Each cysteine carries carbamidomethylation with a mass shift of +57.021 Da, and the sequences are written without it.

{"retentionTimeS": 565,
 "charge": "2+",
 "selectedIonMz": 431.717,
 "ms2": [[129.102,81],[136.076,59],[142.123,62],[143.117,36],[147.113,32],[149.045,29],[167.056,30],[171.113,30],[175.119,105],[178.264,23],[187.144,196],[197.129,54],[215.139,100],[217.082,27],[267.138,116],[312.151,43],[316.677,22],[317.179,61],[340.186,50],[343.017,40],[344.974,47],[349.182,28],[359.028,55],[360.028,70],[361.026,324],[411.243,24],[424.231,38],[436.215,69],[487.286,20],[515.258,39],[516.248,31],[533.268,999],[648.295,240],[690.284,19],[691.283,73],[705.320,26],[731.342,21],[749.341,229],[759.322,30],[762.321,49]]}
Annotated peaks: 175.119 [y1], 187.144 [a2], 197.129 [b2-H2O], 215.139 [b2], 217.082 [internal TD], 267.138 [y5^2], 349.182 [y3], 436.215 [y4], 515.258 [y5-H2O], 533.268 [y5], 648.295 [y6], 749.341 [y7]
Likeliest peptide: ITDPSSSR
Reliability: confident
PTMs: none
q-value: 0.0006
Organism: Mus musculus
Neutral mass: 861.419 Da
Order taken from the database: none

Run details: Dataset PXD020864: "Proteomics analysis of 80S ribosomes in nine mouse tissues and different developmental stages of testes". Sample organism: Mus musculus. Recorded for this sample: material: brain; time: adult; extract: 80S ribosome (monosome) proteins. The peptides result from digestion with trypsin. The instrument was Orbitrap Fusion Lumos, and the fragmentation method was HCD.